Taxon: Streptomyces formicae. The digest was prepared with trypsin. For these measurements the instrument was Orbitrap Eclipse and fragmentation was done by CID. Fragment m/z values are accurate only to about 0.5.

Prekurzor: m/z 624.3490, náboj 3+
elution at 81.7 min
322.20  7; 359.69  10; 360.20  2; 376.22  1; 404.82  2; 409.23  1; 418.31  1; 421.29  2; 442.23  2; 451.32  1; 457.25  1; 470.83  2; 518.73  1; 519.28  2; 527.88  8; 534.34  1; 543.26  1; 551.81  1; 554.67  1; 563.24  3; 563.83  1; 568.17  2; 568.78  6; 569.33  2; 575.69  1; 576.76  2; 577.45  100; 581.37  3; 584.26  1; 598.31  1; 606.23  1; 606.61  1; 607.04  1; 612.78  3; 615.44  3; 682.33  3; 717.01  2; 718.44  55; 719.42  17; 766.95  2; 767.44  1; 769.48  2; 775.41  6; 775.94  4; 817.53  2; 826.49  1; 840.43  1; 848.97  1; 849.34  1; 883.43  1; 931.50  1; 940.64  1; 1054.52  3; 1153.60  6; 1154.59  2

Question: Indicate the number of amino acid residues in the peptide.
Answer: The peptide has 15 residues.

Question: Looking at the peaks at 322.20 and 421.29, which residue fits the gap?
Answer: The gap is 99.09, which matches valine (V), residue mass 99.07.

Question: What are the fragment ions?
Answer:
322.20: y2
421.29: y3
718.44: y6
359.69: y6^2
817.53: y7
581.37: b2
682.33: b3
442.23: b6^2
470.83: b7^2
1054.52: b8
527.88: b8^2
1153.60: b9
577.45: b9^2
775.41: b13^2
719.42: y6 iso1
1154.59: b9 iso1

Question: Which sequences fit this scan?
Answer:
* [TMTpro]-LYTSGGGNVPSLVFR (99%)

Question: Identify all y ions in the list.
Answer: y2, y3, y6 and y7.

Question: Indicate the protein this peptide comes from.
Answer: ABC transporter substrate-binding protein (J4032_06210, A0ABY3WKR8), residues 67 to 81; number of other genes with the same peptide: 1.